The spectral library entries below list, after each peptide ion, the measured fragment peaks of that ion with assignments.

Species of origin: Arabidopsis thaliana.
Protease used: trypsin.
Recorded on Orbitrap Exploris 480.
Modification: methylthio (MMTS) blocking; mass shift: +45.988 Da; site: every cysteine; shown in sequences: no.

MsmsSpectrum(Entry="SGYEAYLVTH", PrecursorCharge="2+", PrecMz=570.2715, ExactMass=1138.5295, data={104.059: 3, 110.071: (10, "immonium H"), 120.081: 7, 130.070: 5, 133.086: 3, 136.076: (100, "immonium Y"), 141.065: 1, 147.113: 3, 156.077: (26, "y1"), 159.092: 3, 183.077: 1, 185.165: (4, "int LV-CO"), 189.087: 2, 193.098: (8, "int GY-CO"), 201.113: 5, 207.112: (1, "int AY-CO"), 213.160: (2, "int LV"), 217.122: 3, 221.093: (3, "int GY"), 228.099: 3, 230.115: 3, 233.125: 3, 235.110: (4, "int AY"), 239.115: (7, "y2-H2O"), 249.160: (2, "int YL-CO"), 257.125: (32, "y2"), 265.117: (6, "int YE-CO"), 277.156: (3, "int YL"), 289.061: 5, 293.113: (7, "int YE"), 308.123: (8, "b3"), 348.191: (5, "int AYL"), 356.194: (10, "y3"), 364.150: (7, "int YEA"), 469.278: (5, "y4"), 632.339: (9, "y5"), 703.377: (15, "y6"), 716.389: 3, 814.411: (5, "y7-H2O"), 832.420: (8, "y7")})
Probability correct: 99%

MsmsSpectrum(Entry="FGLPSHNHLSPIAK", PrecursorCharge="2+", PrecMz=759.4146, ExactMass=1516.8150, data={101.071: 7, 110.071: (44, "immonium H"), 120.081: (7, "immonium F"), 129.100: 39, 130.082: 12, 136.082: 24, 149.045: 11, 175.119: 7, 183.150: (13, "int LP-CO"), 200.140: (13, "y2-H2O"), 205.097: (22, "b2"), 211.144: (10, "int LP"), 217.145: 10, 218.151: (28, "y2"), 221.083: 12, 234.146: 5, 281.052: 18, 293.218: 35, 299.062: 18, 318.183: (10, "b3"), 345.226: 12, 356.072: 9, 416.037: 12, 428.287: (32, "y4"), 435.718: 13, 508.793: (12, "y9^2"), 515.322: (19, "y5"), 527.776: 10, 536.768: (15, "b10-H2O^2"), 545.780: (21, "b10^2"), 552.305: (11, "y10^2"), 573.342: 13, 594.302: (12, "b11^2"), 686.349: 21, 1090.547: (30, "b10"), 1200.648: (100, "y11")})
Probability correct: 99%